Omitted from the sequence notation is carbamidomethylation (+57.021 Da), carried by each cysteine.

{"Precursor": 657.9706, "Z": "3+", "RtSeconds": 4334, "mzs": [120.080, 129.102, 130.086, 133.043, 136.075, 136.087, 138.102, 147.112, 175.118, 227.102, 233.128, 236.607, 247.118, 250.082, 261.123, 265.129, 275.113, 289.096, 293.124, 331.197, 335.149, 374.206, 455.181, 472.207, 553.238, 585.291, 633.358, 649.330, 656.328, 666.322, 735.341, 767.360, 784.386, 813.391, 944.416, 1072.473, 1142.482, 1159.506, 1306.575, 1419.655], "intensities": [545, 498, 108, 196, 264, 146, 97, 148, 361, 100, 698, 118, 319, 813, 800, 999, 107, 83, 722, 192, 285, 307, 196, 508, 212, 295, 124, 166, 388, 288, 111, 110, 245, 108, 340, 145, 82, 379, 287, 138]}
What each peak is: 175.118 (y1), 335.149 (y2), 472.207 (y3), 236.607 (y3^2), 585.291 (y4), 656.328 (y5), 784.386 (y6), 944.416 (y7), 1072.473 (y8), 1159.506 (y9), 1306.575 (y10), 1419.655 (y11), 293.124 (b2), 553.238 (b4), 666.322 (b5), 813.391 (b6), 455.181 (y3-NH3), 767.360 (y6-NH3), 1142.482 (y9-NH3), 275.113 (b2-H2O), 265.129 (a2), 233.128 (internal PY-CO), 261.123 (internal PY), 289.096 (internal QC), 374.206 (internal PYL), 120.080 (imm. F), 133.043 (imm. C(cam)), 136.075 (imm. Y)
Match: [Delta:H(2)C(2)]-EHPYLFSQCQAIHCR
Probability: 0.75
Close rivals: n/a
Precursor neutral mass: 1970.890 Da

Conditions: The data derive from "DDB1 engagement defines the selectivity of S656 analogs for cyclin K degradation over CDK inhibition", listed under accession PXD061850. Sampled organism(s): Homo sapiens. Sample conditions: strain: OCI-AML5; material: cells. Proteins were subjected to digestion with trypsin. The instrument in this experiment was Q Exactive HF; ions were fragmented by HCD.